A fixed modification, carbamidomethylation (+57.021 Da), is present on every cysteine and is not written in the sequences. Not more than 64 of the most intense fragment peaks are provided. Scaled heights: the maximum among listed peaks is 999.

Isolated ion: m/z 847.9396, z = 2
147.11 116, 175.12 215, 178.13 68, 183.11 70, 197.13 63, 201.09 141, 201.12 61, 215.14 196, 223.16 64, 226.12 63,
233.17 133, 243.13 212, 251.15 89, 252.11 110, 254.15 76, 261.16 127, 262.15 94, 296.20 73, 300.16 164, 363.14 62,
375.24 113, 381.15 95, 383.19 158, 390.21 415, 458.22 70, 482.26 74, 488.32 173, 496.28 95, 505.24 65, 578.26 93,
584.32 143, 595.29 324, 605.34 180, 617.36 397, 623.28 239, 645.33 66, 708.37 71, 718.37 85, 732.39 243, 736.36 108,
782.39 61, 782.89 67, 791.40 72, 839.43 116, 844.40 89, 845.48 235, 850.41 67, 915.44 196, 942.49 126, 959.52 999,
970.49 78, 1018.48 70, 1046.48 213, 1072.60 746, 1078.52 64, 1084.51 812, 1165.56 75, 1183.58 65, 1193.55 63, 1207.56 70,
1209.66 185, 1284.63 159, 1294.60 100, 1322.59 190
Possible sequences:
  IEENHLNLDEILSR [0.99]
Chemical formula: C72H119N21O26
Calculated monoisotopic mass: 1693.8635 Da
Backbone bonds with an ion: 12 of 13
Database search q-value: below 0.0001
Neutral mass: 1693.865 Da
Peak annotations:
175.12 → y1
183.11 → internal LS-H2O
201.12 → internal LS
215.14 → a2
223.16 → internal HL-CO
243.13 → b2
251.15 → internal HL
252.11 → internal NH
262.15 → y2
363.14 → internal ENH-H2O
375.24 → y3
381.15 → internal ENH
488.32 → y4
595.29 → b10-H2O 2+
605.34 → y10 2+
617.36 → y5
623.28 → b5
708.37 → b12-H2O 2+
718.37 → y12-NH3 2+
732.39 → y6
736.36 → b6
782.39 → y13-H2O 2+
782.89 → y13-NH3 2+
791.40 → y13 2+
839.43 → precursor-NH3 2+
845.48 → y7
850.41 → b7
942.49 → y8-NH3
959.52 → y8
1072.60 → y9
1078.52 → b9
1207.56 → b10
1209.66 → y10
Likely interfering peptide: EAVITVPAYFTDSQR [z=2] - b2 201.09, b3 300.16, y3 390.21, y4 505.24, y9 1084.51, y10 1183.58, y11 1284.63

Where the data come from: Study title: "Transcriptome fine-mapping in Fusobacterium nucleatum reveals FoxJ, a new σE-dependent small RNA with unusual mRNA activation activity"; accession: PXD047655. Organism(s): Fusobacterium nucleatum subsp. nucleatum ATCC 23726. Sample conditions: strain: ATCC 23726; material: cells; genome: NZ_CP028109.1. Cleavage enzyme: trypsin. MS/MS on Orbitrap Fusion, fragmentation by HCD.